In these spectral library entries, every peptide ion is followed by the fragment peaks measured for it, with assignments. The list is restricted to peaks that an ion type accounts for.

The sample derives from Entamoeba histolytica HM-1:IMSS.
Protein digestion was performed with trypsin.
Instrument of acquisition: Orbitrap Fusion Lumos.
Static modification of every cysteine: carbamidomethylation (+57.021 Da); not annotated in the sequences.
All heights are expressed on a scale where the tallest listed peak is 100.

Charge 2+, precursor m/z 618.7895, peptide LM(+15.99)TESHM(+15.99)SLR
175.12	32	y1
197.13	18	b2-64
261.13	39	b2
373.68	10	y6^2+
375.23	13	y3
456.73	15	y8-64^2+
479.73	24	y8-18^2+
488.73	25	y8^2+
530.25	50	y9-64^2+
553.24	13	y9-18^2+
562.25	22	y9^2+
586.79	86	parent-64^2+
595.33	17	y5-64
659.33	19	y5
682.36	32	y6-64
746.36	42	y6
811.41	22	y7-64
875.41	26	y7
912.45	100	y8-64
976.45	71	y8
Reliability: 99%

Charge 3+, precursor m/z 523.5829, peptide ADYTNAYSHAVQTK
158.09	28	int(NA-28)
159.08	95	a2
186.09	25	int(NA)
187.07	86	b2
216.10	49	int(TN)
230.15	26	y2-18
237.12	40	int(YT-28)
248.16	51	y2
251.10	61	int(YS)
265.12	29	int(YT)
287.14	46	int(TNA)
342.20	25	y6^2+
376.22	24	y3
379.16	19	int(YTN)
385.71	25	y7^2+
467.24	39	y8^2+
475.29	43	y4
502.76	33	y9^2+
546.33	54	y5
551.27	23	y10-17^2+
559.78	48	y10^2+
610.31	64	y11^2+
683.39	46	y6
770.42	100	y7
933.48	82	y8
1004.51	44	y9
1118.55	26	y10
Reliability: 99%

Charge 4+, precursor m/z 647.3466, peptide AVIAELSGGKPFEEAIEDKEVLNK
185.13	94	int(IA)
186.12	35	int(GK)
201.09	77	int(AE)
201.12	71	int(LS)
261.16	55	y2
284.20	41	b3
314.17	85	int(IAE)
330.17	22	int(ELS)
374.24	28	y3
602.35	19	y5
664.01	29	y18^3+
664.34	41	y18^3+ isotope
701.70	36	y19^3+
730.44	22	y6
744.72	33	y20^3+
768.39	49	y21^3+
830.92	57	y14^2+
845.47	24	y7
951.99	37	y17^2+
974.51	47	y8
995.51	100	y18^2+
1052.05	32	y19^2+
1087.60	26	y9
1116.58	24	y20^2+
1660.84	40	y14
Reliability: 99%

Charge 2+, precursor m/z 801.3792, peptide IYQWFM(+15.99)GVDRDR
159.09	2	imm. W
175.12	17	y1
249.16	6	a2
272.14	2	y2-18
277.15	4	b2
290.15	2	y2
405.21	7	b3
428.24	4	y3-18
446.25	4	y3
544.25	1	y4-17
591.29	2	b4
631.31	3	y10-64^2+
663.31	1	y10^2+
700.34	2	y6-17
712.84	4	y11-64^2+
717.36	1	y6
738.36	1	b5
744.84	1	y11^2+
769.38	100	parent-64^2+
792.37	4	parent-18^2+
947.47	1	y8-64
994.44	2	y8-17
1180.52	2	y9-17
1363.64	6	b11-64
1427.64	2	b11
Reliability: 99%